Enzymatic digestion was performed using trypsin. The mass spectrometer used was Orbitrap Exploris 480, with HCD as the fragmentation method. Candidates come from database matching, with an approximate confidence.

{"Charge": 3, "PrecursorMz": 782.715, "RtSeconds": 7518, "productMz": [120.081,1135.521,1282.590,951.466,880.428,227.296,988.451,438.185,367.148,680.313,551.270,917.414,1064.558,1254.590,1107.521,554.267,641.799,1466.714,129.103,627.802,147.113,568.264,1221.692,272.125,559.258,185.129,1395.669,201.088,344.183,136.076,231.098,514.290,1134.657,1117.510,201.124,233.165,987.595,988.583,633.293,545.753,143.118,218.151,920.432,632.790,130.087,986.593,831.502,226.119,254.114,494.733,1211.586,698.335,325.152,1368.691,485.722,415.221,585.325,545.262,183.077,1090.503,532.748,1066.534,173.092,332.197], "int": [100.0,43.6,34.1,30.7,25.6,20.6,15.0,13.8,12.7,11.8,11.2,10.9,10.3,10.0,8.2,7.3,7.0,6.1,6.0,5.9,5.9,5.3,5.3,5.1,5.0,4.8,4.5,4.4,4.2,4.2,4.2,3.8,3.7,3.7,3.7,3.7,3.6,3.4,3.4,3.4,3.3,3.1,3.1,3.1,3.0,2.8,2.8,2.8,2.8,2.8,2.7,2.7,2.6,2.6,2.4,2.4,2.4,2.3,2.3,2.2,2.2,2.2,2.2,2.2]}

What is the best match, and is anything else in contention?
  AGSFGPREDAFFLAVTELAC[+45.9877]AK, probability 99%

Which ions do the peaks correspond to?
120.081 is imm. F; 1135.521 is b11; 1282.590 is b12; 951.466 is y9; 880.428 is y8; 988.451 is b10; 438.185 is y4; 367.148 is y3; 680.313 is y6; 551.270 is y5; 917.414 is b9; 1064.558 is y10; 1254.590 is a12; 1107.521 is a11; 641.799 is b12^2+; 1466.714 is b14; 129.103 is y1-H2O; 147.113 is y1; 568.264 is b11^2+; 559.258 is b11-H2O^2+; 185.129 is internal LA; 1395.669 is b13; 344.183 is internal TEL; 231.098 is internal TE; 1117.510 is b11-H2O; 201.124 is y2-NH3; 633.293 is b12-H2O^2+ isotope; 218.151 is y2; 632.790 is b12-H2O^2+; 130.087 is y1-NH3; 494.733 is b10^2+; 698.335 is b13^2+; 485.722 is b10-H2O^2+; 415.221 is internal TELA; 332.197 is internal FLA

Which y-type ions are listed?
y1, y2, y3, y4, y5, y6, y8, y9 and y10.

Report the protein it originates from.
Acetyl-CoA carboxylase 1 (ACC1, Q38970), residues 1606 to 1627; the same sequence is also encoded elsewhere (other genes: 3).

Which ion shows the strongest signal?
m/z: 120.081 | Ion: imm. F | Description: the immonium ion of phenylalanine